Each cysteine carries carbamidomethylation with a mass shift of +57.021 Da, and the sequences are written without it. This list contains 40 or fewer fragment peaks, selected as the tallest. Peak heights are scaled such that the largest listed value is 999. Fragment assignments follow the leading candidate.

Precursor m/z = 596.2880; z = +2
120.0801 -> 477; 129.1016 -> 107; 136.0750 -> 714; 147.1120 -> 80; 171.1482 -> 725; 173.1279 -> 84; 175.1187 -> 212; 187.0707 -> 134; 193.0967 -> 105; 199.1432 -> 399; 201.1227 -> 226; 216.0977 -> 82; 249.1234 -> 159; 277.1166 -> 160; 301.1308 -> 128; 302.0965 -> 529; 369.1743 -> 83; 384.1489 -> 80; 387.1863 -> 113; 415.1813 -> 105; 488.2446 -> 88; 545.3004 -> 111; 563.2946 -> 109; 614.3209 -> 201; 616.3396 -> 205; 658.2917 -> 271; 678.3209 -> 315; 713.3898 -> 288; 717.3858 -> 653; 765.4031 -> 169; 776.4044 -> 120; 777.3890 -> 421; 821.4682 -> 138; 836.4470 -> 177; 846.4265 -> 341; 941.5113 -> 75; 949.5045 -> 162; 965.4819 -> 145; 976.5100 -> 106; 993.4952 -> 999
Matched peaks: y(1) at 175.1187, y(4) at 563.2946, y(5) at 678.3209, y(6) at 777.3890, b(2) at 187.0707, b(3) at 302.0965, b(4) at 415.1813, y(5)-CH4SO at 614.3209, y(6)-CH4SO at 713.3898, a(4) at 387.1863
Ranked matches:
  ADDIVDQLM(+15.99)R - 99%
Modifications: oxidation on M9
Chemical formula: C48H82N14O19S
Calculated monoisotopic mass: 1190.5601 Da
Matched intensity: 25%
Bond coverage: 6 of 9
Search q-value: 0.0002
From protein: RNA helicase (ddx-46, Q965K2)
Residues: 564-573
Organism: Caenorhabditis elegans
Order not fixed by the main ion series: A1-D2, Q7-M9

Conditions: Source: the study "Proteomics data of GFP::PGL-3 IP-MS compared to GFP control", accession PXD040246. The specimen is from Caenorhabditis elegans. Immunoprecipitation-mass spectrometry was used to identify protein components of PGL granules in heat-stressed Caenorhabditis elegans embryos. GFP::PGL-3 was pulled down with GFP-Trap beads from extracts of embryos grown at 26 °C and compared with a GFP-only control pull-down. The sample: material: embryos; treatment: heat stress (26 °C); extract: GFP-Trap immunoprecipitation. The peptides result from digestion with trypsin. The spectra come from Orbitrap Exploris 480, and fragmentation was by HCD.